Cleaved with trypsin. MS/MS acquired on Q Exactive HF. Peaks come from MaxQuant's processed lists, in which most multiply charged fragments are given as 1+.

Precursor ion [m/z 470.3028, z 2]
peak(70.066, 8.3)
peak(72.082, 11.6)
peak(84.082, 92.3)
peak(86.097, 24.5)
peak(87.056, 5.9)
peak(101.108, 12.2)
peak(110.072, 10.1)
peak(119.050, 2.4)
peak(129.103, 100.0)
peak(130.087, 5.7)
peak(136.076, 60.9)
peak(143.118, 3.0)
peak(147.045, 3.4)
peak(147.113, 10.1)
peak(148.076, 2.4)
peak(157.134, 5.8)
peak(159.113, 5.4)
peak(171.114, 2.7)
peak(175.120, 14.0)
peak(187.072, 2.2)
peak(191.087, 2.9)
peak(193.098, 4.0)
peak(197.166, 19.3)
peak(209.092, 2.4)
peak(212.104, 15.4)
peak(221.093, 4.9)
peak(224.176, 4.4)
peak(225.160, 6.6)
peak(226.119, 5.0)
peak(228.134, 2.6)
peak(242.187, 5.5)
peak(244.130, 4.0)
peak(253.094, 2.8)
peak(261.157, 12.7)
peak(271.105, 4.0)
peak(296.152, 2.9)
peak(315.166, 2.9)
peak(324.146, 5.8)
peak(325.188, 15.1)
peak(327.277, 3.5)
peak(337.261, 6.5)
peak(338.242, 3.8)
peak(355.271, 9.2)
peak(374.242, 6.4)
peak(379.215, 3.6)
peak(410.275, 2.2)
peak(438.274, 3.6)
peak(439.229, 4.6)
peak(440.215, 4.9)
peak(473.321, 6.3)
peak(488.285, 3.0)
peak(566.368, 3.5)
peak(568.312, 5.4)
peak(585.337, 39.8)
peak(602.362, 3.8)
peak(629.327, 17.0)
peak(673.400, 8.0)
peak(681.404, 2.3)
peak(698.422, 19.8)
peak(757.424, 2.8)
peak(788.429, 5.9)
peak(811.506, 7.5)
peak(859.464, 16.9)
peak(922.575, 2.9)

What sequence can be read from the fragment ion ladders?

A neutral mass of 938.591 Da follows from the precursor at m/z 470.3028 with charge 2+.

Stepping through the y ions from the C-terminus, beginning from water plus a proton (19.018):
y1 147.113: +128.095 = K
y2 261.157: +114.044 = N
y3 374.242: +113.085 = L/I
y4 488.285: +114.043 = N
y5 585.337: +97.052 = P
y6 698.422: +113.085 = L/I
y7 811.506: +113.084 = L/I
Step from the last y ion to MH+: 128.09 = K

In the b series, reading runs from the N-terminus and begins at a proton (1.007):
b2 242.187: +241.180 = a gap consistent with K + L/I
b3 355.271: +113.084 = L/I
b5 566.368: +211.097 = a gap consistent with N + P
Step from the final b ion to the whole peptide (MH+ - H2O): 355.22 = a stretch that the mass alone does not identify

Assigned peptide KLLPNINK, theoretical mass 938.591 Da. Telling L from I takes more than these masses.

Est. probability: 99%
Peak identities: y1 at 147.113, y2 at 261.157, y3 at 374.242, y4 at 488.285, y5 at 585.337, y6 at 698.422, y7 at 811.506, b2 at 242.187, b3 at 355.271, b5 at 566.368, y1-H2O at 129.103, y1-NH3 at 130.087, y2-NH3 at 244.130, y5-NH3 at 568.312, b2-H2O at 224.176, b2-NH3 at 225.160, b3-H2O at 337.261, b3-NH3 at 338.242, a1 at 101.108, a3 at 327.277, internal LPN at 325.188, internal LLPN at 438.274, internal PNIN at 439.229, immonium P at 70.066, immonium K-NH3 at 84.082, immonium L/I at 86.097, immonium N at 87.056